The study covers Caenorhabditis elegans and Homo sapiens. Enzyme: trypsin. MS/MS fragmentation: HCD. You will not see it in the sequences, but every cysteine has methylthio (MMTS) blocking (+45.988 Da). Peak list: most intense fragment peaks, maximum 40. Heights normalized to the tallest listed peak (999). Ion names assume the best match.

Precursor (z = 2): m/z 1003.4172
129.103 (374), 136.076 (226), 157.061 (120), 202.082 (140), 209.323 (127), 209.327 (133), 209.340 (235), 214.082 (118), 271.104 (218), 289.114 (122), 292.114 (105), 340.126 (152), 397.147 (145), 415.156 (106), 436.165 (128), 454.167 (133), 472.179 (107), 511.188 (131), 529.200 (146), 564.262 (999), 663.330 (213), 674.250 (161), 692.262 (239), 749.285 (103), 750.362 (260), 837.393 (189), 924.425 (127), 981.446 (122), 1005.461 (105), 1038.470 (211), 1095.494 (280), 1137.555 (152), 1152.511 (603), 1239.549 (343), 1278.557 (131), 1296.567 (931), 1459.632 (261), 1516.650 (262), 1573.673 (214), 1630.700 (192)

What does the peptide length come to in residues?
Number of residues: 25.

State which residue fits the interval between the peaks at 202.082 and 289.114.
The residue matching the gap of 87.032 is serine (S), residue mass 87.032.

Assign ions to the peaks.
292.114 is y3 | 436.165 is y5 | 564.262 is y6 | 663.330 is y7 | 750.362 is y8 | 837.393 is y9 | 924.425 is y10 | 981.446 is y11 | 1038.470 is y12 | 1095.494 is y13 | 1152.511 is y14 | 1239.549 is y15 | 1296.567 is y16 | 1459.632 is y17 | 1516.650 is y18 | 1573.673 is y19 | 1630.700 is y20 | 202.082 is b3 | 289.114 is b4 | 1278.557 is y16-H2O | 271.104 is b4-H2O | 415.156 is b6-H2O | 472.179 is b7-H2O | 529.200 is b8-H2O | 692.262 is b9-H2O | 749.285 is b10-H2O | 136.076 is immonium Y

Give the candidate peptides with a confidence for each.
GGSSSGGGYGSGGGGSSSVKGSSGE
Assignment confidence: 99%
Could also be: -

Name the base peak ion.
Identity of m/z 564.262: y6 - the last 6 residues (KGSSGE), charge 1+.

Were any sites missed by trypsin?
Yes: after K20 (1 in all).

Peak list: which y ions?
y3, y5, y6, y7, y8, y9, y10, y11, y12, y13, y14, y15, y16, y17, y18, y19 and y20.

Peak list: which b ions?
b3 and b4.